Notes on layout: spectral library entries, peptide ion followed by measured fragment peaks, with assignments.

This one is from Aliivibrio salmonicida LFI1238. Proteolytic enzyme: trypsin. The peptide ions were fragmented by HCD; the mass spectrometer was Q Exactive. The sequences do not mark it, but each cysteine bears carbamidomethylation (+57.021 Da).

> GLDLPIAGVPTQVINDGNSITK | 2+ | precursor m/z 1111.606
154.082; 3
154.193; 3
167.082; 3
171.113; 14 b2
183.149; 29 int(LP-CO)
197.129; 2 int(VP)
200.139; 2 int(QV-CO)
201.124; 5 int(SI)
211.144; 19 int(LP)
214.155; 2
228.134; 4 int(QV)
228.171; 4
229.118; 3 int(LD)
248.160; 7 y2
268.166; 4
282.181; 20 int(PIA)
286.140; 50 b3
296.197; 3
309.157; 5 int(PTQ-H2O)
311.208; 3
312.155; 2
325.187; 4 int(AGVP)
326.170; 4 int(DLP)
327.166; 10 int(PTQ)
337.187; 5
339.203; 28 int(PIAG)
340.187; 3
354.202; 7
356.229; 4
357.177; 3
361.244; 2 y3
365.182; 3
371.229; 8 a4
383.192; 6
396.225; 2
398.240; 4
399.223; 6 b4
408.224; 6
410.276; 18
425.240; 2
426.235; 13 int(VPTQ)
438.271; 18 int(PIAGV)
442.230; 2 int(VIND)
448.277; 3 y4
450.271; 4
452.287; 3
453.270; 3
467.290; 2
468.283; 4 a5
478.265; 3 b5-H2O
495.256; 4
495.293; 3
496.277; 9 b5
513.268; 5
521.309; 4
539.319; 7 int(PTQVI)
549.304; 4
562.321; 2 y5
564.312; 4
567.314; 11
581.330; 3
608.334; 3
608.384; 2
619.341; 23 y6
624.336; 5
626.353; 3
652.404; 4 a7
653.360; 3 int(PTQVIN)
677.399; 2
680.398; 4 b7
693.866; 4 y13 2+
705.394; 3
709.426; 2 a8
723.403; 14
734.368; 7 y7
737.418; 4 b8
768.388; 6
808.492; 5 a9
818.478; 5 b9-H2O
831.386; 2 y8-NH3
836.488; 9 b9
848.411; 16 y8
912.498; 2 y18 2+
912.999; 3 y18 2+ isotope
939.451; 2
961.495; 13 y9
1026.484; 2
1060.564; 6 y10
1188.625; 2 y11
1289.671; 3 y12
1368.713; 7 y13-H2O
1369.705; 11 y13-NH3
1386.724; 100 y13
1485.793; 5 y14
1486.796; 5 y14 isotope
1525.795; 3 y15-NH3
1542.814; 20 y15
1613.851; 12 y16
1726.931; 2 y17
1823.989; 11 y18
Posterior probability: 0.99

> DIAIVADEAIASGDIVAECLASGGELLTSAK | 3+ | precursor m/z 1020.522
213.160; 4 int(IV)
218.150; 9 y2
226.119; 3
229.118; 39 b2
245.077; 4 int(DE)
246.127; 6 int(CL-CO)
255.134; 3
260.088; 7 int(SGD)
270.109; 3
274.122; 4 int(CL)
284.197; 6 int(AIV)
286.139; 8 int(VAD)
290.081; 4 int(EC)
298.213; 3 int(IAI)
300.155; 100 b3
305.182; 27 y3
312.155; 3
313.115; 3
316.114; 11 int(ADE)
326.171; 4
328.187; 4 int(DIV)
331.125; 9 int(ASGD)
345.159; 6 int(CLA)
355.234; 4 int(AIVA)
357.177; 6 int(GGEL)
361.117; 7 int(AEC)
371.193; 6
373.172; 5 int(SGDI)
383.193; 3
385.153; 4
385.245; 10 a4
387.151; 8 int(ADEA)
399.224; 11 int(IVAD)
406.230; 45 y4
413.239; 45 b4
415.183; 4 int(VADE)
416.215; 4
426.199; 6
429.198; 3 int(DEAI)
444.209; 9
452.250; 3
454.230; 4
470.261; 13
472.240; 6
482.225; 3
484.277; 6
484.313; 3 a5
486.220; 7
497.236; 3
500.236; 9
512.308; 20 b5
515.246; 4
519.315; 17 y5
525.268; 4
539.285; 4
543.278; 9
557.293; 5
571.270; 5
581.293; 3
583.346; 8 b6
599.304; 8
613.320; 3
614.316; 5
615.263; 4
628.328; 5
632.398; 14 y6
670.340; 8
686.299; 3
698.374; 4 b7
712.387; 3
714.330; 6
728.341; 4
743.359; 3
761.440; 6 y7
783.426; 6
785.366; 8
799.378; 6
818.462; 19 y8
827.416; 12 b8
830.353; 3
875.483; 48 y9
880.437; 3 b9-H2O
898.452; 29 b9
929.419; 4
944.512; 3 y10-H2O
962.516; 50 y10
969.487; 3
1011.538; 10 b10
1015.544; 3 y11-H2O
1016.463; 3
1033.553; 46 y11
1042.503; 4
1082.573; 6 b11
1146.638; 16 y12
1161.590; 4
1251.611; 4
1306.668; 17 y13
1435.710; 12 y14
1506.748; 19 y15
1605.814; 8 y16
Posterior probability: 0.99